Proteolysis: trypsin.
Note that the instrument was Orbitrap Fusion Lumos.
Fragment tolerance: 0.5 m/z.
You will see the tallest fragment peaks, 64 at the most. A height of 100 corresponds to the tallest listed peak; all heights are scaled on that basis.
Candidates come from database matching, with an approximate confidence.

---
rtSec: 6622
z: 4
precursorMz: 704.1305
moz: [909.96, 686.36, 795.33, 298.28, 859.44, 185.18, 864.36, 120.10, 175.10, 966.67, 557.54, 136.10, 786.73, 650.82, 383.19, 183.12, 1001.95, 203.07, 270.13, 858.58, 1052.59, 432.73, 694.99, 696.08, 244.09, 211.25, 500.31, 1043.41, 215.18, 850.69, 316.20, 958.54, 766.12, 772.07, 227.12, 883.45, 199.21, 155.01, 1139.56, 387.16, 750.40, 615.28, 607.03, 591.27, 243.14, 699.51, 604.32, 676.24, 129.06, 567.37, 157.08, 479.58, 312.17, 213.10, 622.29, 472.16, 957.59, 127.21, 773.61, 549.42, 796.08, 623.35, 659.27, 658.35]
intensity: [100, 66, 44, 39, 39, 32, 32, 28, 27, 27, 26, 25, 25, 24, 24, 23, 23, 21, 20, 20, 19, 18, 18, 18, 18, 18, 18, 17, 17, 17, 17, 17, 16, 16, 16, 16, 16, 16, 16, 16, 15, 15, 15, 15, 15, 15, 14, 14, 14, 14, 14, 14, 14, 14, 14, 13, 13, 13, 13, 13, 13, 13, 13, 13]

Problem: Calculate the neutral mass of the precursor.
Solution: Using (m/z − 1.00728) × 4, the mass is 2812.493 Da.

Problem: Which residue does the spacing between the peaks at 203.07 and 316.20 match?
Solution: A gap of 113.13 fits leucine or isoleucine (L/I), residue mass 113.08.

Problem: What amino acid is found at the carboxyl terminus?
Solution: Arginine, written R.

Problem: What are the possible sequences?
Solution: TTLLAPLTALTQW(+31.99)AADRPALQTLC(+57.02)R
Assignment confidence: fairly high

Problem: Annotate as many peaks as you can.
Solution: y15++ at 909.96, y12++ at 686.36, y13++ at 795.33, b3-H2O at 298.28, y14++ at 859.44, b2-H2O at 185.18, y1 at 175.10, y16++ at 966.67, y17++ at 1001.95, b2 at 203.07, y18++ at 1052.59, b5 at 500.31, b16++ or y14-H2O++ at 850.69, b3 at 316.20, y8 at 958.54, y1-H2O at 157.08, y4 at 549.42, y5-H2O at 659.27

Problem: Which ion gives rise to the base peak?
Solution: m/z 909.96: y15++, the last 15 residues (TQWAADRPALQTLCR), charge 2+.

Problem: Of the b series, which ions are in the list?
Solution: b2, b3 and b5.

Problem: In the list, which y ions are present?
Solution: y1, y4, y8, y12, y13, y14, y15, y16, y17 and y18.